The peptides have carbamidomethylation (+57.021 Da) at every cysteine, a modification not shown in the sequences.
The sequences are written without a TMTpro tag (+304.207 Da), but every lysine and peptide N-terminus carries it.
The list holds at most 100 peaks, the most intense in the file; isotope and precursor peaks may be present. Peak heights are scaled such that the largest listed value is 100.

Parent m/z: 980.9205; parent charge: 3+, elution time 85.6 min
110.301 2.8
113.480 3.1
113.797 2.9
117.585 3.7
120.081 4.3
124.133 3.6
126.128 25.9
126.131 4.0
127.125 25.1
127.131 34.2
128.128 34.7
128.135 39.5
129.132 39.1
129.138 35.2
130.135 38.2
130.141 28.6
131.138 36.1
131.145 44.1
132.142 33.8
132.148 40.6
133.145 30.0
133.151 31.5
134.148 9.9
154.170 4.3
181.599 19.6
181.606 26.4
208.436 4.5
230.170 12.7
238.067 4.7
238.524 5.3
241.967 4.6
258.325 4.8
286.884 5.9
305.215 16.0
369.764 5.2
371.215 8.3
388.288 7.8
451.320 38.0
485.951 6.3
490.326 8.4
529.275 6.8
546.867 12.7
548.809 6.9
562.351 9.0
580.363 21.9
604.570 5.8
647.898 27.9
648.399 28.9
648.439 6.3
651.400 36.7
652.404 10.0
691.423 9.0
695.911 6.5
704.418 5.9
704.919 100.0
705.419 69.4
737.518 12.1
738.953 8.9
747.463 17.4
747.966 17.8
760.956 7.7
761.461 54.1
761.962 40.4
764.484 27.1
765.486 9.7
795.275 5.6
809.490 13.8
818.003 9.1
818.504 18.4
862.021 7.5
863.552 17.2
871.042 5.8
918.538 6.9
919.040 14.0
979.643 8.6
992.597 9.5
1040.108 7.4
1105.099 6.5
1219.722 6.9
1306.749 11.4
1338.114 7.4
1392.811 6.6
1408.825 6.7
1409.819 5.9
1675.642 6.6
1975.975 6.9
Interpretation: KLELSDNIISGGLEVLAEK
Confidence: very high, 99%
PTMs: only the fixed ones; Elemental formula: C113[13C]21H229N25[15N]6O40; Mass error: +1.1 ppm; Bonds covered: 15 of 18; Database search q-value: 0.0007; Source protein: Acidic leucine-rich nuclear phosphoprotein 32 family member E (Anp32e, P97822); Protein positions: 68-86; Precursor neutral mass: 2939.740 Da
Fragment assignments:
- y1, 451.320
- y2, 580.363
- y3, 651.400
- y4, 764.484
- y5, 863.552
- y6, 992.597
- y9, 1219.722
- y10, 1306.749
- b1, 737.518
- b3^2+, 490.326
- b4^2+, 546.867
- b6^2+, 647.898
- b7, 1408.825
- b7^2+, 704.919
- b8^2+, 761.461
- b9^2+, 818.003
- b12^2+, 918.538
- y2-H2O, 562.351
- y4-NH3, 747.463
- b7-H2O^2+, 695.911
- b9-NH3^2+, 809.490
- tag ion, 305.215
- tag reporter, 126.128
- tag reporter, 126.131
- tag reporter, 127.125
- tag reporter, 127.131
- tag reporter, 128.128
- tag reporter, 128.135
- tag reporter, 129.132
- tag reporter, 129.138
- tag reporter, 130.135
- tag reporter, 130.141
- tag reporter, 131.138
- tag reporter, 131.145
- tag reporter, 132.142
- tag reporter, 132.148
- tag reporter, 133.145
- tag reporter, 133.151
- tag reporter, 134.148
- b6^2+ isotope, 648.399
- y3 isotope, 652.404
- b7^2+ isotope, 705.419
- b8^2+ isotope, 761.962
- y4 isotope, 765.486
- b12^2+ isotope, 919.040
- b7 isotope, 1409.819

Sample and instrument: organism=Mus musculus. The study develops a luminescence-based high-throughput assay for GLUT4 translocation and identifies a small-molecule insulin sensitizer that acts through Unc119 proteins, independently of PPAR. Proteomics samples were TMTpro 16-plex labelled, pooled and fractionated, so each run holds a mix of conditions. Conditions of this sample: multiplex: pooled TMTpro-16plex channels of mixed experimental conditions. Digestion enzyme: trypsin. Spectra were acquired by HCD fragmentation; the instrument was Orbitrap Eclipse.